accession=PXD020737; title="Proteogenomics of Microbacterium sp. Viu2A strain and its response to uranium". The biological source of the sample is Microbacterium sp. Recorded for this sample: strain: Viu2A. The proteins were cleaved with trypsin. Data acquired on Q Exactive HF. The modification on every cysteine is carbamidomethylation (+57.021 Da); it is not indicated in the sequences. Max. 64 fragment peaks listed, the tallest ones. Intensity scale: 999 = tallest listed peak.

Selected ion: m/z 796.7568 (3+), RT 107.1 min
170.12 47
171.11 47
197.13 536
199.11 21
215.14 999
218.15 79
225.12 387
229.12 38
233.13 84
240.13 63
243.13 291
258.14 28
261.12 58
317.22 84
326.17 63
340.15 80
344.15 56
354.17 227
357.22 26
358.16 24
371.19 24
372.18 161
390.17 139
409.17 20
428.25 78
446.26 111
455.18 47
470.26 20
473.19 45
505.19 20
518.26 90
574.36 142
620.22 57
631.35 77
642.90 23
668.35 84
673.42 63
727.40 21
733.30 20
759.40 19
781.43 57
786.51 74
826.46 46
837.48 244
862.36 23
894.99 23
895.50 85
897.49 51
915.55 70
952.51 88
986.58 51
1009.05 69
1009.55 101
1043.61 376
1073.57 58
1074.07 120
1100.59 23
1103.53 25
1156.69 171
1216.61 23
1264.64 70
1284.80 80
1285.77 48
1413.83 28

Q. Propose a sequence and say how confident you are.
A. EIELDDPYEKIGAELVKEVAK, probability 0.99

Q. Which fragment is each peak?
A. 218.15 [y2 +AK], 317.22 [y3 +V], 446.26 [y4 +E], 574.36 [y5 +K], 673.42 [y6 +V], 786.51 [y7 +L], 915.55 [y8 +E], 986.58 [y9 +A], 1043.61 [y10 +G], 1156.69 [y11 +I], 1284.80 [y12 +K], 642.90 [y12++], 1413.83 [y13 +E], 837.48 [y15++ +PY], 894.99 [y16++ +D], 952.51 [y17++ +D], 1009.05 [y18++ +L], 1073.57 [y19++ +E], 243.13 [b2 +EI], 372.18 [b3 +E], 428.25 [y4-H2O], 225.12 [b2-H2O], 354.17 [b3-H2O], 215.14 [a2], 171.11 [internal IG], 229.12 [internal LD], 233.13 [internal PY-CO], 240.13 [internal EK-H2O], 258.14 [internal EK], 261.12 [internal PY], 340.15 [internal ELD-H2O], 344.15 [internal LDD], 358.16 [internal ELD], 371.19 [internal IGAE], 390.17 [internal PYE], 473.19 [internal ELDD], 518.26 [internal PYEK], 631.35 [internal PYEKI], 1009.55 [y18++ 13C], 1074.07 [y19++ 13C]

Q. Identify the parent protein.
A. Chaperonin GroEL (groL1, A0A4Y3QIR6, Microbacterium testaceum), residues 58 to 78 (other genes whose proteins hold it: 4).

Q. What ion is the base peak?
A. The m/z 215.14 peak is a2, meaning the first 2 residues (EI), charge 1+, minus CO.